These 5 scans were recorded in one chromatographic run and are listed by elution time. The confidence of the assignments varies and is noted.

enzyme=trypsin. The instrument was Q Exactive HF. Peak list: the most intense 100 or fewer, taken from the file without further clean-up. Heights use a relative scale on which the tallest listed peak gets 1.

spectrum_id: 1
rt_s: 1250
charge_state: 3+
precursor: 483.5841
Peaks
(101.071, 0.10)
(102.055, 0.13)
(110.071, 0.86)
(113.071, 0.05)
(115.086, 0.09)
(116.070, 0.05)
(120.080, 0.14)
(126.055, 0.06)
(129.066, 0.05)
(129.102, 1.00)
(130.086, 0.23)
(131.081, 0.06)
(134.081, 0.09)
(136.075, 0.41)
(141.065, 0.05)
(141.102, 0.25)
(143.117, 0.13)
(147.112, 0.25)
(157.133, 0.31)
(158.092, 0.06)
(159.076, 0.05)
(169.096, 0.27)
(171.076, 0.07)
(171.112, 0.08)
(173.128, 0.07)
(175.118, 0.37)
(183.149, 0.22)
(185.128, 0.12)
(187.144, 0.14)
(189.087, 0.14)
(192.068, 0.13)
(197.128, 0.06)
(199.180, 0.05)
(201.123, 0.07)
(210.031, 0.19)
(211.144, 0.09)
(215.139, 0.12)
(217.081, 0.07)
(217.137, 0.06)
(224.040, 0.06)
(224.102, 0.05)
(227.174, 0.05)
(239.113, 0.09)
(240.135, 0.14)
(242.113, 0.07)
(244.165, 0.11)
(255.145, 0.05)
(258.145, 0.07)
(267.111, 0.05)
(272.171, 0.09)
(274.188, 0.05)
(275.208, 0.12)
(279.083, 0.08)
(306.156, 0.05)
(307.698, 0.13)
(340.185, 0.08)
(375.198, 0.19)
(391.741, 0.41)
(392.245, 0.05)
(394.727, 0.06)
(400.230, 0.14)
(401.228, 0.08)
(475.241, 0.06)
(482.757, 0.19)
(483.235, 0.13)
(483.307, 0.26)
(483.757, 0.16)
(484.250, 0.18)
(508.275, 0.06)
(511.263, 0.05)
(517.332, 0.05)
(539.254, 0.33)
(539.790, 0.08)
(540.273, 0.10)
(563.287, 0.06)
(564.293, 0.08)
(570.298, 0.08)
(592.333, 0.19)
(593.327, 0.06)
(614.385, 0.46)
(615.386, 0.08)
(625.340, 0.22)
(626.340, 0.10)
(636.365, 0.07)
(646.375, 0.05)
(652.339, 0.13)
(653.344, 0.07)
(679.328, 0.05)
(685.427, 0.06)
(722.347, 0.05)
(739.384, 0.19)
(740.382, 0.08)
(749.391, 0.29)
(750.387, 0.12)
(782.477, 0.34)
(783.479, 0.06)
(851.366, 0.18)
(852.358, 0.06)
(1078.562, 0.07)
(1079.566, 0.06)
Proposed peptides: no confident match

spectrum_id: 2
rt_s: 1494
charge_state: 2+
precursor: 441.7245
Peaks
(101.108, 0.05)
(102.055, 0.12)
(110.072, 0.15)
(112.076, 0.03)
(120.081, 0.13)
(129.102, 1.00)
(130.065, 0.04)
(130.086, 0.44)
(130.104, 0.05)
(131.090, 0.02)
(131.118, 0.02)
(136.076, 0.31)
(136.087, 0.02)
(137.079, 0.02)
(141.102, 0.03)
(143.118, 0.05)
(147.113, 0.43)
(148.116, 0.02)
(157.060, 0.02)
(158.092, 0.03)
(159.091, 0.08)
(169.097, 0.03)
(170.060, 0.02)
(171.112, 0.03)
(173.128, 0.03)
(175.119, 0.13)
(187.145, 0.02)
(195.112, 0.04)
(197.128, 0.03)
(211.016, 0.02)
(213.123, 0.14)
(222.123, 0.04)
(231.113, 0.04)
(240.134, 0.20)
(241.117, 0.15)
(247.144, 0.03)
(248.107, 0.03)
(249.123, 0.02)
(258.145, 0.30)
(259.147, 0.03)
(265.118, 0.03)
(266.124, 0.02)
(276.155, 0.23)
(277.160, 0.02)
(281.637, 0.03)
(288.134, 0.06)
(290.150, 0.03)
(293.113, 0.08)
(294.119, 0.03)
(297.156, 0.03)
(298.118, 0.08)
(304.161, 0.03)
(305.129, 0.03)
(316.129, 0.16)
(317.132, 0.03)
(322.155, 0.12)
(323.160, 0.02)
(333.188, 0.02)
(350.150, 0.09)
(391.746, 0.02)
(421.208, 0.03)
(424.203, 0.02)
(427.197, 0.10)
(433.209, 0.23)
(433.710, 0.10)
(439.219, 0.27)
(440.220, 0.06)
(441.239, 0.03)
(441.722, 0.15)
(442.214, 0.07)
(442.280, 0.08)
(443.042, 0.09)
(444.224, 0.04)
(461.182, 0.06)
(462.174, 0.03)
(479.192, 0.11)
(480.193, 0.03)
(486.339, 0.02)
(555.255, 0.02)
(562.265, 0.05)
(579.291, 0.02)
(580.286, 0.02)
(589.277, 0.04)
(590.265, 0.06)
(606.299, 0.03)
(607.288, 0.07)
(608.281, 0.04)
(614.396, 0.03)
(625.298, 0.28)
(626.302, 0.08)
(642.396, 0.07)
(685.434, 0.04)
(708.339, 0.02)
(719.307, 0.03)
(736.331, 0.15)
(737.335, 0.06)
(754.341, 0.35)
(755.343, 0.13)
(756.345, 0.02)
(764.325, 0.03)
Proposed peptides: no confident match

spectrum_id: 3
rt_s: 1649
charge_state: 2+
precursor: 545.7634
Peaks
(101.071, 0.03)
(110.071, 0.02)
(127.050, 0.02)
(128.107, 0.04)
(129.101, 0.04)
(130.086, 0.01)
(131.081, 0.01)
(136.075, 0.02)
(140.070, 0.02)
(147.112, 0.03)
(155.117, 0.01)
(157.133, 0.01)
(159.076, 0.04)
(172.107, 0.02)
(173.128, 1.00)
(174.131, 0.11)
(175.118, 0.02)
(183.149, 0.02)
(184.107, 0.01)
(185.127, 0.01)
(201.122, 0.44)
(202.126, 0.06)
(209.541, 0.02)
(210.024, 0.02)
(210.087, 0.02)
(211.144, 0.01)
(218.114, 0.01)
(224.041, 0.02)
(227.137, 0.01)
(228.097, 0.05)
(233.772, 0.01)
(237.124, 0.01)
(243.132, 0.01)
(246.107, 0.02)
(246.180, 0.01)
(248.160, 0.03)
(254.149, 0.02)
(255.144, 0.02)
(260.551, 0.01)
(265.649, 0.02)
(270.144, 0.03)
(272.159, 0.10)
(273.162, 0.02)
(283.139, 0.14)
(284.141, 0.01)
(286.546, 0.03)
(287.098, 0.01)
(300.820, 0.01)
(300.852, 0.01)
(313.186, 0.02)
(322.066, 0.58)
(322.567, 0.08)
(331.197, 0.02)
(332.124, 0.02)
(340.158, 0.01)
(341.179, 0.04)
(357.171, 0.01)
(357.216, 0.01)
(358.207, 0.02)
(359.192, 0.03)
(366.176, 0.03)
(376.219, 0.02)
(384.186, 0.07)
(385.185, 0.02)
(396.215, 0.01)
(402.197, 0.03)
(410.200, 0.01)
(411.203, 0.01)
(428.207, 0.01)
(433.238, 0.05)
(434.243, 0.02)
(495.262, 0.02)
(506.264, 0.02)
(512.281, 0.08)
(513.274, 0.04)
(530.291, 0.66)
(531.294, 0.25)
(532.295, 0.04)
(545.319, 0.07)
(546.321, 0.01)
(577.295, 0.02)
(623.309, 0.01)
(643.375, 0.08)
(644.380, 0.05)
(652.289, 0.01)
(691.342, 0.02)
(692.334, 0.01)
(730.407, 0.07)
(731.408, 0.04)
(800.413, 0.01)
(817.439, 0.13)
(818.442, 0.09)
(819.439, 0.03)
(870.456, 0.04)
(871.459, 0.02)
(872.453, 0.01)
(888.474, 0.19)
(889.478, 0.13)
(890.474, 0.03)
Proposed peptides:
1) GDNLNAMEVK (confidence 80%)
Ion assignments:
- y1-H2O, 129.101
- y1, 147.112
- y6, 691.342
- y5, 577.295
- y4, 506.264
- y2, 246.180
- b3, 287.098
- y1-NH3, 130.086
- y3-H2O, 357.216

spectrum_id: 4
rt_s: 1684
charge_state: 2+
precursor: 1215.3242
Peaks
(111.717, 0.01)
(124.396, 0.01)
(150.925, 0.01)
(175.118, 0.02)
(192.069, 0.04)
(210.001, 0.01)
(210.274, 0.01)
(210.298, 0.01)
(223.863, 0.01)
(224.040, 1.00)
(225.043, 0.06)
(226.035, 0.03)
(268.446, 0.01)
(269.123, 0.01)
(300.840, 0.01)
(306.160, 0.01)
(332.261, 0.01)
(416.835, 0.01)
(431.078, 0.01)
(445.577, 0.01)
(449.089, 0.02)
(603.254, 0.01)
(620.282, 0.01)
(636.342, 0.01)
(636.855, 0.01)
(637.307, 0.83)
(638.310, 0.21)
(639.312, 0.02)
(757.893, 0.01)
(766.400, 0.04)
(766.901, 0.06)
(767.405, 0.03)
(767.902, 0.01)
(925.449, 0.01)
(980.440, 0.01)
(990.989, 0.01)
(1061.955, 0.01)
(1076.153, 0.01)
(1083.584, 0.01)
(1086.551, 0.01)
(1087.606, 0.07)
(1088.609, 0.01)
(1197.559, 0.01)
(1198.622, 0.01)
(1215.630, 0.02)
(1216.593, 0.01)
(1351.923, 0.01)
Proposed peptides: unassigned

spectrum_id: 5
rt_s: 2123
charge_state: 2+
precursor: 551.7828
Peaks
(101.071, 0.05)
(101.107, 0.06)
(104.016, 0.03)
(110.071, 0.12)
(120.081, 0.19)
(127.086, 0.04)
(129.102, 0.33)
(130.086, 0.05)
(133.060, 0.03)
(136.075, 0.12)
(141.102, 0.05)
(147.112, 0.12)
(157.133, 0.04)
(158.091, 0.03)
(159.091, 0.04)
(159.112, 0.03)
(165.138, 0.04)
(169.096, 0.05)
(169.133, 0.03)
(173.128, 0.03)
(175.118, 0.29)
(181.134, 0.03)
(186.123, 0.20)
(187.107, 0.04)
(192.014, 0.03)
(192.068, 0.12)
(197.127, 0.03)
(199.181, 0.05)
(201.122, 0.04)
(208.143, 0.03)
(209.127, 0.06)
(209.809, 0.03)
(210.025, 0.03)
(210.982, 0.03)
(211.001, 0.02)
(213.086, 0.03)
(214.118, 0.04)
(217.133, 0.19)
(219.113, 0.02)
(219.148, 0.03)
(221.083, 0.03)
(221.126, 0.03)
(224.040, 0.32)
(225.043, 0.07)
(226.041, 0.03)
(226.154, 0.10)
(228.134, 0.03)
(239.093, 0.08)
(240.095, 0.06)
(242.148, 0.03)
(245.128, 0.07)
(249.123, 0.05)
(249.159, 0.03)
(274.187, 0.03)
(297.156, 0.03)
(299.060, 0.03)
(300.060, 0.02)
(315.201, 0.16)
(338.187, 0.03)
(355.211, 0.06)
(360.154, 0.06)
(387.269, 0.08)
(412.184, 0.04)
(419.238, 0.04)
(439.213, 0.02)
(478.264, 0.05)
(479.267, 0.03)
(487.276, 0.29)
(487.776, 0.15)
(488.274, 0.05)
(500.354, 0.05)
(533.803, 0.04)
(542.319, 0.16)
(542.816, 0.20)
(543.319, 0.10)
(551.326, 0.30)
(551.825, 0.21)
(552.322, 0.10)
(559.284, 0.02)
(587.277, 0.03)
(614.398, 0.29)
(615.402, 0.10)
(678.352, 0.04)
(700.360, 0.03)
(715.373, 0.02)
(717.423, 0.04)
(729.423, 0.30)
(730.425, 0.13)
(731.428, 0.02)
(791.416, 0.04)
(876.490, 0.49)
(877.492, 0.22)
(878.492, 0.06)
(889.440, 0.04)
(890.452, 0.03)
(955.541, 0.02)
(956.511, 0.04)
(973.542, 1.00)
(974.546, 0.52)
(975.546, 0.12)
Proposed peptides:
1) NVTFYYPAK (confidence 50%)
Ion assignments:
- y1-H2O, 129.102
- a2, 186.123
- immonium F, 120.081
- y3, 315.201
- immonium Y, 136.075
- y1, 147.112
- immonium K, 101.107
- y4, 478.264
- y1-NH3, 130.086
- y7, 889.440
- y2-NH3, 201.122
- b2, 214.118
- y4 13C, 479.267
- b3-H2O, 297.156
Probable second peptide in the scan: KPFDNLLVR, 2+, precursor 551.32. Ions: y1 175.118, b2 226.154, y2 274.187, y3 387.269, y4 500.354, y5 614.398, b6 715.373, y6 729.423, y7 876.490, y8 973.542